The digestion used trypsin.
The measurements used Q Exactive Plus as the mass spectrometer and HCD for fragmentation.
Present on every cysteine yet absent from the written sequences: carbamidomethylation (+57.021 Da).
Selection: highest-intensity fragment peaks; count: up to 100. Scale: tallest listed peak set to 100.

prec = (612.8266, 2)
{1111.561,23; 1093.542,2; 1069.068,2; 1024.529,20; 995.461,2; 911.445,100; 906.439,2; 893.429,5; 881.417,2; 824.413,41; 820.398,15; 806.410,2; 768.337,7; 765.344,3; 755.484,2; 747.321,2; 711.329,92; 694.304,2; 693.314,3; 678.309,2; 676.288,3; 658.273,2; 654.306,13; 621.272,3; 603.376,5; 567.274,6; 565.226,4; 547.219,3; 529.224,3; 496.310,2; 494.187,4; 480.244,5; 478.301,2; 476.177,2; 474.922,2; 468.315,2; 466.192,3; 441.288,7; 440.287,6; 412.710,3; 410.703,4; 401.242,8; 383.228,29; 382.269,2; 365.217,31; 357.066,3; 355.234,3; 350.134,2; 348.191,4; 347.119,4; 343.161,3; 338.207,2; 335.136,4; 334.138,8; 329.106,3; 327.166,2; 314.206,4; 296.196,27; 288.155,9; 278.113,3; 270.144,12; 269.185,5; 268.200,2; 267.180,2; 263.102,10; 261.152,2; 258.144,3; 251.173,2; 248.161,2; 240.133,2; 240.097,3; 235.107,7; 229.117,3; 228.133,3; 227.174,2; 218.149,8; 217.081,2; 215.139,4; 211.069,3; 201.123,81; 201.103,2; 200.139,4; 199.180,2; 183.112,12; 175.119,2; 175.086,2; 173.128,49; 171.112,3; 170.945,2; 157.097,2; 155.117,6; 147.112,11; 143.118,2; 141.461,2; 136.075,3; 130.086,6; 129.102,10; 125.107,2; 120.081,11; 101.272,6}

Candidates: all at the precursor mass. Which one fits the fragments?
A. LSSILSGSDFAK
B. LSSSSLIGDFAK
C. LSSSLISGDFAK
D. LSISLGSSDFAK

D, i.e. LSISLGSSDFAK.

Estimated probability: 99%
Ions assigned: 120.081 = imm. F, 129.102 = y1-H2O, 130.086 = y1-NH3, 143.118 = internal LG-CO, 147.112 = y1, 171.112 = internal LG, 173.128 = a2, 183.112 = b2-H2O, 200.139 = y2-H2O, 201.123 = b2, 218.149 = y2, 235.107 = internal DF-CO, 240.133 = internal SLG-H2O, 258.144 = internal SLG, 263.102 = internal DF, 270.144 = internal SIS-H2O, 288.155 = internal SIS, 296.196 = b3-H2O, 314.206 = b3, 334.138 = internal DFA, 347.119 = internal GSSD, 348.191 = y3-NH3, 350.134 = internal SDF, 365.217 = y3, 383.228 = b4-H2O, 401.242 = b4, 412.710 = y8²⁺, 480.244 = y4, 496.310 = b5-H2O, 567.274 = y5, 654.306 = y6, 693.314 = y7-H2O, 694.304 = y7-NH3, 711.329 = y7, 806.410 = y8-H2O, 824.413 = y8, 893.429 = y9-H2O, 911.445 = y9, 1024.529 = y10, 1093.542 = y11-H2O, 1111.561 = y11
Likely co-fragmented peptide: DLNLFEDETK, 2+, precursor 612.29. Ions: 229.117 = b2, 248.161 = y2, 343.161 = b3, 621.272 = y5, 768.337 = y6, 881.417 = y7, 995.461 = y8